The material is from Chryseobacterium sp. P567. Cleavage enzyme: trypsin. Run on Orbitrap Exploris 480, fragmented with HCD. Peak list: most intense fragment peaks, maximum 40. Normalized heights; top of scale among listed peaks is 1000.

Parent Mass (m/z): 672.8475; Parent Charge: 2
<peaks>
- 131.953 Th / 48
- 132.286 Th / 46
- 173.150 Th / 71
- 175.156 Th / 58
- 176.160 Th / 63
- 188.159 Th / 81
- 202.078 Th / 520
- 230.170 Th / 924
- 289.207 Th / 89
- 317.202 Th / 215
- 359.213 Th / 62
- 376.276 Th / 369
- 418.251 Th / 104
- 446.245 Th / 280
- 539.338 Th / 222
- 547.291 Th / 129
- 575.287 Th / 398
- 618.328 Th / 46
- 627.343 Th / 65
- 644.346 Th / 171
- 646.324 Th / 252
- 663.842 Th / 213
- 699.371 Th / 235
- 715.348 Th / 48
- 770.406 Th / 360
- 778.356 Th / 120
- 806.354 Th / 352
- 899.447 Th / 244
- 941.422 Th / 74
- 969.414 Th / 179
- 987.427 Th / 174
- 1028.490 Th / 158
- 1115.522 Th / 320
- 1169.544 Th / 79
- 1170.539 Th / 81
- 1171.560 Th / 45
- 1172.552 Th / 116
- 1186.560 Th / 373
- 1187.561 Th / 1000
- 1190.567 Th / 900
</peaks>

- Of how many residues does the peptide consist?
  The peptide is 7 residues long.

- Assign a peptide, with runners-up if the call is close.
  - (+229.16)-SEEAC(+57.02)YK(+229.16) (very strong, 99%)

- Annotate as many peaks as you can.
  376.276: y1
539.338: y2
699.371: y3
770.406: y4
899.447: y5
1028.490: y6
317.202: b1
446.245: b2
575.287: b3
646.324: b4
806.354: b5
969.414: b6
289.207: a1
418.251: a2
547.291: a3
618.328: a4
778.356: a5
941.422: a6
663.842: precursor-H2O++
230.170: intact tag